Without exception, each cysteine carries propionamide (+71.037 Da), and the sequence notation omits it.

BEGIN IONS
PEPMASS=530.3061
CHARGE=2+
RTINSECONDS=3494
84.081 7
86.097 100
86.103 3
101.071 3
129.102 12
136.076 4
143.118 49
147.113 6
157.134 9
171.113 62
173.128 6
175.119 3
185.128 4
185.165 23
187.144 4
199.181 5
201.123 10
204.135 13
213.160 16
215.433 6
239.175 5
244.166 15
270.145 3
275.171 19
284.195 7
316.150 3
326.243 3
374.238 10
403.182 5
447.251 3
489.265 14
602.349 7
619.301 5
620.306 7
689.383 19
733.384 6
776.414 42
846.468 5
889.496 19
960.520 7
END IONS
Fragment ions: 147.113 is y1 +K; 204.135 is y2 +G; 275.171 is y3 +A; 374.238 is y4 +V; 489.265 is y5 +D; 602.349 is y6 +L; 689.383 is y7 +S; 776.414 is y8 +S; 889.496 is y9 +L; 171.113 is b2 +VA; 284.195 is b3 +L; 129.102 is y1-H2O; 143.118 is a2; 157.134 is int(AL-CO); 173.128 is int(LS-CO); 185.128 is int(AL); 201.123 is int(LS); 316.150 is int(SLD); 403.182 is int(SSLD); 84.081 is imm K-NH3; 86.097 is imm L/I
Candidates, best first:
1) VALSSLDVAGK (confidence 99%)
PTMs: none | Theoretical neutral mass: 1058.5972 Da | Precursor error: +0.4 ppm | Matched intensity: 77% | Bond coverage: 9 of 10 | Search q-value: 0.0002

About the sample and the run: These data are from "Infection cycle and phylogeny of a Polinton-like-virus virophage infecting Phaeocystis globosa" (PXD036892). Sample conditions: method: Q Exactive HF. Digestion was done with trypsin. Fragmentation mode: HCD.